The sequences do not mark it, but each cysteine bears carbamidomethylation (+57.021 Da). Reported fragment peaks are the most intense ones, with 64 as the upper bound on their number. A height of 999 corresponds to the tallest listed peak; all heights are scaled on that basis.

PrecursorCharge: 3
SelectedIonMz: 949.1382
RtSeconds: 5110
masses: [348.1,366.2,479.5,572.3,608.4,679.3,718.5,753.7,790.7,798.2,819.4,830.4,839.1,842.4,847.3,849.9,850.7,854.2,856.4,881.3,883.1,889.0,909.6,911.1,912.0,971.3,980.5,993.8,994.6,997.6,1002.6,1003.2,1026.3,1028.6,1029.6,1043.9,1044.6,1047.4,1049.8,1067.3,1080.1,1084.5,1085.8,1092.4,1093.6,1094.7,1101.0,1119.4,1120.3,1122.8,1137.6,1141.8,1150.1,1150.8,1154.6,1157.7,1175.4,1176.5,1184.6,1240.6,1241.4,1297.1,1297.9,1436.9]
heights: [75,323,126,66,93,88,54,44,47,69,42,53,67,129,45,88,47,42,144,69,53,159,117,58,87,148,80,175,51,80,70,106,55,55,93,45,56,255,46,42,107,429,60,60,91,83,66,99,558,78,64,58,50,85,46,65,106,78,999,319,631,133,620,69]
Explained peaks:
mz,ion
718.5,y12^2+
479.5,y12^3+
909.6,y16^2+
1002.6,y18^2+ +EG
1084.5,y19^2+ +Y
1119.4,y20^2+ +A
1184.6,y21^2+ +E
1240.6,y22^2+ +I
1297.1,y23^2+ +L
366.2,b3 +DHL
608.4,b5 +IE
679.3,b6 +A
842.4,b7 +Y
1028.6,b9 +EG
997.6,b18^2+
1047.4,b19^2+ +V
889.0,b24^3+
348.1,b3-H2O
Likeliest peptide: DHLIEAYEGGPIDLERANVTNKEVY (confidence 99%)
Modifications: none
Chemical formula: C125H193N33O43
Precursor mass error: -0.1 ppm
Share of listed intensity explained: 42%
Bond coverage: 11 of 24
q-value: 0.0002
Taxon: Schizosaccharomyces pombe
Neutral mass: 2844.393 Da

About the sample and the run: Source species: Schizosaccharomyces pombe OY26. Cleaved with Asp-N. Instrument: LTQ Orbitrap Elite, CID. Expect fragment mass errors of up to 0.5 m/z.